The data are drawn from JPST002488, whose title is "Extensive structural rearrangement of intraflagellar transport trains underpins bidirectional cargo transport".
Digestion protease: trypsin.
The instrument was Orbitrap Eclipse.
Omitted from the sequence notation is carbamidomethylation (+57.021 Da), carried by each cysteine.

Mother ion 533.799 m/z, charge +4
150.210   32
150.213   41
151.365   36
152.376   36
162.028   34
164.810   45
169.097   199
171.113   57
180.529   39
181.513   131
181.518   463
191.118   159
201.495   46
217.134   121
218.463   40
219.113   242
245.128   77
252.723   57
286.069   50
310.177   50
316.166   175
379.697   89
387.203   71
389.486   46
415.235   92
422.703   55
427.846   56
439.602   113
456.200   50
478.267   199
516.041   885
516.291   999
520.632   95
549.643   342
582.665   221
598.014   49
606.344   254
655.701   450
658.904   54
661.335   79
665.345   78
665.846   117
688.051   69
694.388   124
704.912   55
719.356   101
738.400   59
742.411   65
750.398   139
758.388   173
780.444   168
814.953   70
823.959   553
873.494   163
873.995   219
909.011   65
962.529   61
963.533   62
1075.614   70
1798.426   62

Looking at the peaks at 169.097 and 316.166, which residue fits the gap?
Observed difference: 147.069. Matching residue: phenylalanine (F). Residue mass: 147.068.

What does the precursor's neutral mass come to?
2131.167 Da, where the mass equals 4 times (m/z − 1.00728).

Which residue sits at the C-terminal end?
The residue is lysine (K).

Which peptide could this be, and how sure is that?
APFAVSGGELKLEQVKPAYK
Estimated probability: 99%

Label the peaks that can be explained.
310.177 (y2); 478.267 (y4); 962.529 (y8); 1075.614 (y9); 658.904 (y11^2); 439.602 (y11^3); 780.444 (y14^2); 520.632 (y14^3); 823.959 (y15^2); 549.643 (y15^3); 873.494 (y16^2); 582.665 (y16^3); 909.011 (y17^2); 606.344 (y17^3); 516.041 (y19^4); 169.097 (b2); 316.166 (b3); 387.203 (b4); 814.953 (y15-18^2); 415.235 (int PFAV); 516.291 (y19^4 13C); 873.995 (y16^2 13C); 963.533 (y8 13C)